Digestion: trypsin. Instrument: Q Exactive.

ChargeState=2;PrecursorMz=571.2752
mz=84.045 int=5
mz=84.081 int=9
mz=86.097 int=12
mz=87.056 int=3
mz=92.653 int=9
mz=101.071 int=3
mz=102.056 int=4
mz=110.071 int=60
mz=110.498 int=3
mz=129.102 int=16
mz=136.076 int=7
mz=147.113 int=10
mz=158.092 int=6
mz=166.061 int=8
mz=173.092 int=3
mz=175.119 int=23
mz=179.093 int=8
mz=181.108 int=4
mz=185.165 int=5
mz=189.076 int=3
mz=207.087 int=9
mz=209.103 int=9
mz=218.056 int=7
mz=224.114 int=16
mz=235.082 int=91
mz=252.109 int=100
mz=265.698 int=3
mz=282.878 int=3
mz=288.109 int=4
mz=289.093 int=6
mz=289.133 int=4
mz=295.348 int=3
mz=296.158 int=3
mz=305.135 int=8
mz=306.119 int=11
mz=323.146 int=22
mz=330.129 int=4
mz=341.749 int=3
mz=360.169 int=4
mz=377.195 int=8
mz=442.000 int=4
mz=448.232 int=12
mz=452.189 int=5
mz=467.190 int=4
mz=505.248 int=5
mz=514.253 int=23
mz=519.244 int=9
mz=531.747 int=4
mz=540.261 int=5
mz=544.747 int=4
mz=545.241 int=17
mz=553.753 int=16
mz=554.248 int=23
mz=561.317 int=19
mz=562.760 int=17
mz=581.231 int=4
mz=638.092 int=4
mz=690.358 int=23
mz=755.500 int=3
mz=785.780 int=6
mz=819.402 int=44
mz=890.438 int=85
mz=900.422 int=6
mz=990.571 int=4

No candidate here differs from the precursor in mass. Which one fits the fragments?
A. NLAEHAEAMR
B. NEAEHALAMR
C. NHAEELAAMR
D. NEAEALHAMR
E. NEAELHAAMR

The answer is C. In terms of matched b and y ions, the counts are 3 for A, 5 for B, 12 for C, 3 for D and 4 for E.

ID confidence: 99%
Interpreted peaks:
84.045  immonium E-H2O
86.097  immonium L/I
87.056  a1
102.056  immonium E
110.071  immonium H
158.092  y1-NH3
175.119  y1
181.108  int(HA-CO)
209.103  int(HA)
224.114  a2
235.082  b2-NH3
252.109  b2
289.133  y2-NH3
305.135  b3-H2O
306.119  b3-NH3
323.146  b3
330.129  int(AEE)
360.169  y3-NH3
377.195  y3
448.232  y4
452.189  b4
467.190  int(HAEE)
505.248  y9-H2O^2
514.253  y9^2
561.317  y5
562.760  parent-NH3^2
581.231  b5
690.358  y6
819.402  y7
890.438  y8